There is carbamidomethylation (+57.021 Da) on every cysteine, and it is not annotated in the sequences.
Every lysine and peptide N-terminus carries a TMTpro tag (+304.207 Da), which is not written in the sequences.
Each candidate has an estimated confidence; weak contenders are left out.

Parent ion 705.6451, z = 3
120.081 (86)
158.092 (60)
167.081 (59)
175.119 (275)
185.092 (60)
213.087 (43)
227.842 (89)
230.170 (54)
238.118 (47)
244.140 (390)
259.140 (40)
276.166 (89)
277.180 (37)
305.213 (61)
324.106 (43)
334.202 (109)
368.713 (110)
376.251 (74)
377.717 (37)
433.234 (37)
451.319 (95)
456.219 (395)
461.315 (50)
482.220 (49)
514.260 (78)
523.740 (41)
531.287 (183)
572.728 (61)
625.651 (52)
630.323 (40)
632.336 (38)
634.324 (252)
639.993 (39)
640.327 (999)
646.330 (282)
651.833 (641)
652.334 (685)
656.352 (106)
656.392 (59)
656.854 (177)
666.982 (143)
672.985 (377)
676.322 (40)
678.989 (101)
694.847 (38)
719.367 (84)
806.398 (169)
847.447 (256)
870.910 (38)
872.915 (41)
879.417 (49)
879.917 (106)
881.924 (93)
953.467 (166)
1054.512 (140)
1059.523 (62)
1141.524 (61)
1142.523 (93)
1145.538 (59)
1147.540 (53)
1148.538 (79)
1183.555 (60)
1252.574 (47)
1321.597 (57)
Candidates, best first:
1. RHS(ph)S(ph)ETFSSTPSATR, probability 0.99
Precursor error: -1.0 ppm | Share of listed intensity explained: 26% | Backbone bonds with an ion: 10 of 14 | From protein: Insulin receptor substrate 1 (IRS1, P35568) | Species: Homo sapiens
What each peak is:
  120.081 imm. F
  158.092 y1-NH3
  175.119 y1
  259.140 y2-NH3
  276.166 y2
  305.213 whole tag
  334.202 b3-H3PO4^2
  461.315 b1
  482.220 b5-H3PO4^2
  514.260 y5-NH3
  531.287 y5
  572.728 b6-H2O^2
  632.336 y6
  672.985 precursor-H3PO4^3
  719.367 y7
  806.398 y8
  953.467 y9
  1054.512 y10
  1183.555 y11
  1252.574 y12-H3PO4

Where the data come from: In terms of species, the sample is from Homo sapiens. Sample details: method: TMTpro 18-plex, Orbitrap HCD MS2. Protein cleavage by trypsin. Fragmentation technique: HCD.